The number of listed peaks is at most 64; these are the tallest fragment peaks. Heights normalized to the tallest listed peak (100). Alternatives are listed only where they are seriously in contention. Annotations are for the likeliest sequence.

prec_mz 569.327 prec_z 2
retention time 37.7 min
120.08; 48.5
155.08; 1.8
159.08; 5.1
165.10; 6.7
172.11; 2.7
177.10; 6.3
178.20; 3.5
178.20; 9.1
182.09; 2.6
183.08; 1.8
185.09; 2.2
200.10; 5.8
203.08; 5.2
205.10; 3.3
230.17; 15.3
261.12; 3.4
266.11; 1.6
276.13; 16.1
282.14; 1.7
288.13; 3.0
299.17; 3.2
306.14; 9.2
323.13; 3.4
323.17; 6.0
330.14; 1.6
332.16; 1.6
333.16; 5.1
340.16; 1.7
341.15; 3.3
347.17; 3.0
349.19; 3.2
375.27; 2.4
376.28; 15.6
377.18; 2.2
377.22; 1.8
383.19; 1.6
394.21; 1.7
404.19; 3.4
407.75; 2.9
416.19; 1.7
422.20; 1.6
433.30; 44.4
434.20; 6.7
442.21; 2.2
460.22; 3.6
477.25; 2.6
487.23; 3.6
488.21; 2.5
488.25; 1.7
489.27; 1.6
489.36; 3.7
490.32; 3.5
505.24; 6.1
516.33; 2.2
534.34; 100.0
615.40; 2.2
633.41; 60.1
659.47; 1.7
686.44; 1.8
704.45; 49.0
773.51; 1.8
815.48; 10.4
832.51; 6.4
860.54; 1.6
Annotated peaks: Imm-F = 120.08, b2 = 159.08, int(QA-CO) = 172.11, int(GF-CO) = 177.10, int(QA) = 200.10, int(GF) = 205.10, whole tag = 230.17, int(FQ) = 276.13, b3-H2O = 288.13, int(QAV) = 299.17, b3 = 306.14, int(GFQ) = 333.16, int(FQA) = 347.17, y1 = 376.28, int(GFQA) = 404.19, y6-H2O^2 = 407.75, b4-H2O = 416.19, y2 = 433.30, b4 = 434.20, a5 = 477.25, b5-H2O = 487.23, b5-NH3 = 488.21, b5 = 505.24, y3-H2O = 516.33, y3 = 534.34, y4-H2O = 615.40, y4 = 633.41, y5-H2O = 686.44, y5 = 704.45, y6-NH3 = 815.48, y6 = 832.51
Top candidate: TGFQAVTGK(tmt) - 99%
Modified residues: a TMT 6/10/11-plex tag on K9 | Calculated mass: 1136.6393 Da | Explained intensity: 83% | Backbone bonds with an ion: 7 of 8 | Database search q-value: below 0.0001 | Protein match: Eukaryotic translation initiation factor 2 subunit 2 (Eif2s2, Q99L45) | Residues: 314-322 | Residues whose order the peaks leave open: T1-G2

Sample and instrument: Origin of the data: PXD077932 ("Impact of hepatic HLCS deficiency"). Biological source: Mus musculus. Experimental condition: run type: fraction series; material: liver; genotype: Hlcs floxed; time: 24 h fasted; tmt mix: eGFP-injected control and iCre-injected Hlcs liver knockout; fraction: 15. Proteolysis: trypsin. The mass spectrometer used was Orbitrap Fusion Lumos, with HCD as the fragmentation method.